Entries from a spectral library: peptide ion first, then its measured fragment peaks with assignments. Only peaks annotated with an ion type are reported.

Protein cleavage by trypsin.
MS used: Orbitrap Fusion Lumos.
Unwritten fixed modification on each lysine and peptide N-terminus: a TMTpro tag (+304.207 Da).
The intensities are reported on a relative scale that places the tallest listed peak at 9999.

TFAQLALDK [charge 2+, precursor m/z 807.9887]
305.215: 3686 "tag ion"
406.263: 2555 "b1+"
451.320: 9999 "y1+"
553.330: 1553 "b2+"
566.348: 2965 "y2+"
624.369: 2469 "b3+"
679.431: 1810 "y3+"
750.468: 2360 "y4+"
752.427: 3927 "b4+"
863.556: 1942 "y5+"
865.516: 5253 "b5+"
936.544: 3953 "b6+"
991.610: 1100 "y6+"
1049.635: 1849 "b7+"
1164.656: 2355 "b8+"
1209.718: 1639 "y8+"
Reliability: confident

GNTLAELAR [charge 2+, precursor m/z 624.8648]
175.119: 6590 "y1+"
229.130: 1271 "y2-NH3+"
246.156: 880 "y2+"
305.215: 1144 "tag ion"
314.171: 647 "internal LAE"
336.703: 627 "y6++"
342.214: 1312 "y3-NH3+"
359.239: 6361 "y3+"
362.236: 840 "b1+"
476.279: 1226 "b2+"
488.283: 884 "y4+"
549.328: 609 "a3+"
559.319: 1820 "y5+"
577.325: 5429 "b3+"
615.857: 1633 "prec-H2O++"
662.412: 1048 "a4+"
672.401: 1680 "y6+"
690.409: 4979 "b4+"
761.446: 4128 "b5+"
773.452: 1228 "y7+"
862.490: 995 "a6+"
870.464: 1047 "y8-NH3+"
887.491: 1150 "y8+"
890.489: 9999 "b6+"
Reliability: confident